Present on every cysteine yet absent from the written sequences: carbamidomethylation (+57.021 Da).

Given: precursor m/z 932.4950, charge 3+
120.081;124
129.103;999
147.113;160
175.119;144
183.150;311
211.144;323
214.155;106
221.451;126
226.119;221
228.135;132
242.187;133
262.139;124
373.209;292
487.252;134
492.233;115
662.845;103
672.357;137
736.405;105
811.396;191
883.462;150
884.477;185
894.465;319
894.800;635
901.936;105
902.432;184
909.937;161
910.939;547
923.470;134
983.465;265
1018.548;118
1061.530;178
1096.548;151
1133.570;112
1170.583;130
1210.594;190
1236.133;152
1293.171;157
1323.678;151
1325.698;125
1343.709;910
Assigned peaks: 147.113 y1 +K; 262.139 y2 +D; 1018.548 y9; 1133.570 y10 +D; 1343.709 y12 +PI; 672.357 y12++; 736.405 y13++ +K; 1236.133 y21++; 894.465 y23+++ +PI; 211.144 b2 +IP; 983.465 b8; 1096.548 b9 +I; 1210.594 b10 +N; 1323.678 b11 +L; 129.103 y1-H2O; 373.209 y3-NH3; 1325.698 y12-H2O; 1170.583 y20-NH3++; 183.150 a2; 228.135 internal IN; 242.187 internal LK; 894.800 y23+++ 13C
Candidate sequences:
1) IPINCEQQINLKPIDVATDEIKDK as its M+1 isotope: 90%
Modifications: only the fixed ones
Molecular formula: C121H204N32O41S
Calculated monoisotopic mass: 2793.4582 Da
Share of listed intensity explained: 66%
Cleavages seen: 12 of 23

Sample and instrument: organism=Homo sapiens. Experimental condition: material: kidney tissue; method: LC-MS/MS, Q Exactive HF. Digest: trypsin. The spectra were recorded with HCD fragmentation.